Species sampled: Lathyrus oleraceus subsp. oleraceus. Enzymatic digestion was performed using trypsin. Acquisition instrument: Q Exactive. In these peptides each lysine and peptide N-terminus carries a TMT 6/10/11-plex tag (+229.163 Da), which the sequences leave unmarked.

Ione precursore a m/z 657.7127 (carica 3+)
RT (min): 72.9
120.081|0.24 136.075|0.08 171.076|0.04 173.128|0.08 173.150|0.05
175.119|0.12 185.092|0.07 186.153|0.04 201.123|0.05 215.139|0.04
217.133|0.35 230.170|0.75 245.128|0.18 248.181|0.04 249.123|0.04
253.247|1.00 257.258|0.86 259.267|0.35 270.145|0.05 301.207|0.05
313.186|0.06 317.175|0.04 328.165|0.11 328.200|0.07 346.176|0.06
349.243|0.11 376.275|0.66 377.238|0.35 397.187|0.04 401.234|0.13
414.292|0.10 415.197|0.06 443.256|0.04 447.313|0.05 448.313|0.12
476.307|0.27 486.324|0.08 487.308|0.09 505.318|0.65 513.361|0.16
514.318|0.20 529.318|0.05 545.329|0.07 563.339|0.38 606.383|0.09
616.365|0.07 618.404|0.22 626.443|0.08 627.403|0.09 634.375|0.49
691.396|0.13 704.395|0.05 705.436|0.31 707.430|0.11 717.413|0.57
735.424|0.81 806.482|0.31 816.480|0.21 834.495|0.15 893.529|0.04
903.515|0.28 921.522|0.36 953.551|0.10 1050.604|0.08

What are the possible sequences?
* FVSATVSPFTSLEK, probability 99%

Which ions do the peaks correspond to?
ion	m/z
immonium F	120.081
int. TV-CO	173.128
int. SP	185.092
int. TV	201.123
int. PF-CO	217.133
whole tag	230.170
int. PF	245.128
int. FT	249.123
int. PFT-H2O	328.165
int. PFT	346.176
a1+	349.243
y1+	376.275
b1+	377.238
a2+	448.313
b2+	476.307
y2-H2O+	487.308
y2+	505.318
b3-H2O+	545.329
b3+	563.339
a4+	606.383
b4-H2O+	616.365
y3+	618.404
b4+	634.375
y4+	705.436
a5+	707.430
b5-H2O+	717.413
b5+	735.424
y5+	806.482
b6-H2O+	816.480
b6+	834.495
a7+	893.529
b7-H2O+	903.515
b7+	921.522
y6+	953.551
y7+	1050.604

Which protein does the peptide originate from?
Aminopeptidase (KIW84_051242, A0A9D4WJM1, Pisum sativum), residues 858 to 871.